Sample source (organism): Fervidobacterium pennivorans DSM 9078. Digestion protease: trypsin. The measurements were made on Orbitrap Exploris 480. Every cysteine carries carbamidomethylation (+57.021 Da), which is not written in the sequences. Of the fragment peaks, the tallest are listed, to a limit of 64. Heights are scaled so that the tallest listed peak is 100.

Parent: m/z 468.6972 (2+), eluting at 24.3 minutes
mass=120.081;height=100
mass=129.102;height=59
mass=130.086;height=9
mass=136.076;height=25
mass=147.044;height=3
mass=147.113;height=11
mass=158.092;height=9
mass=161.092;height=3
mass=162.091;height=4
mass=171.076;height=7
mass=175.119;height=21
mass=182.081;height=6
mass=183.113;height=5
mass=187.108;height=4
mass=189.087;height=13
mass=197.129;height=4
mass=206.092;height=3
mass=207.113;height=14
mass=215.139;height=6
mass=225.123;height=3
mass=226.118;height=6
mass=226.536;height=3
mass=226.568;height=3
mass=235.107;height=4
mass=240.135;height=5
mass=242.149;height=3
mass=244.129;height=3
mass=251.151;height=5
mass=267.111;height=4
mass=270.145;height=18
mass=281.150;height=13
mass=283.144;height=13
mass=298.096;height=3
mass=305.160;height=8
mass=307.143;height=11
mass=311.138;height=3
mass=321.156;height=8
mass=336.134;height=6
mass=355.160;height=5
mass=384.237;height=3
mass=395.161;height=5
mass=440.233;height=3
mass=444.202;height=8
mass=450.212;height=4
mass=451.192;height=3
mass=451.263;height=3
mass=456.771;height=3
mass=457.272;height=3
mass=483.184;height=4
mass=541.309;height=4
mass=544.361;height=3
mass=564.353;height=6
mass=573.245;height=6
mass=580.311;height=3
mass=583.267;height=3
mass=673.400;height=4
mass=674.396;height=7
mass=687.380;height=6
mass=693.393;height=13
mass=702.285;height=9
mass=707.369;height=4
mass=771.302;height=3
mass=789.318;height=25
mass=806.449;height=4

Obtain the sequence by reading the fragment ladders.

Since the precursor at m/z 468.6972 has charge 2+, its neutral mass is 935.380 Da.

Starting from water plus a proton (19.018), the y series reads from the C-terminus:
y1 147.113: +128.095 = K
y2 307.143: +160.030 = C(+57.02)
y3 444.202: +137.059 = H
y4 573.245: +129.043 = E
y5 702.285: +129.040 = E
y6 789.318: +87.033 = S
How far from the last y ion to MH+? 147.07 = F

This spectrum was matched to FSEEHCK, which has a computed mass of 935.381 Da.

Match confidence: very strong, 99%
Peaks accounted for: imm F 120.081 | y1-18 129.102 | y1-17 130.086 | y1 147.113 | a2 207.113 | b2 235.107 | y2 307.143 | y6^2+ 395.161 | y3 444.202 | SEEH internal 483.184 | y4 573.245 | y5 702.285 | y6-18 771.302 | y6 789.318